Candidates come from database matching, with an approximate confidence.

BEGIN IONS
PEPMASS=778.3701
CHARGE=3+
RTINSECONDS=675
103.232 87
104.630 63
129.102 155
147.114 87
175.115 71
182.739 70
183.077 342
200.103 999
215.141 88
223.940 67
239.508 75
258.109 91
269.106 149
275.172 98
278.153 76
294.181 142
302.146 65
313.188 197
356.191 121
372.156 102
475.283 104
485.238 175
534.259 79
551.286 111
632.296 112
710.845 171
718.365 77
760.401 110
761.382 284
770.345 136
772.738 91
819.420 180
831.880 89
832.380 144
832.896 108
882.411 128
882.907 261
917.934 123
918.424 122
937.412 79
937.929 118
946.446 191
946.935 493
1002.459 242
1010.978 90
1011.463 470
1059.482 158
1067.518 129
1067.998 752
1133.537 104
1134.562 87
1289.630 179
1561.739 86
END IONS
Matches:
1. AQLEGATTENGQENATNEAKEK | 99%
Formula: C93H153N29O41
Monoisotopic mass: 2332.0779 Da
Precursor error: +4.5 ppm
Matched intensity: 44%
Cleavages seen: 12 of 21
Organism: Cellulophaga lytica
Neutral mass: 2332.088 Da
What each peak is:
y1-H2O: 129.102
y1: 147.114
b2-NH3: 183.077
b2: 200.103
EGA internal: 258.109
b3: 313.188
y4: 475.283
y6: 718.365
y7: 819.420
y15++: 831.880
y15++ iso1: 832.380
y16++: 882.411
y16++ iso1: 882.907
y17++: 917.934
y18-H2O++: 937.412
y18-NH3++: 937.929
y18++: 946.446
y19-NH3++: 1002.459
y20++: 1067.518
y10: 1133.537
y14: 1561.739

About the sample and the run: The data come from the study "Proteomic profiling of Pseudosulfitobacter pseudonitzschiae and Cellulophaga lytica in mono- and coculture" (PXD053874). Organisms in this study: Cellulophaga lytica and Pseudosulfitobacter pseudonitzschiae. Sample details: material: cells from agar colonies; medium: RMAR agar (1.2% agar). Protein cleavage by trypsin. The peptide ions were fragmented by HCD; the mass spectrometer was Orbitrap Exploris 480.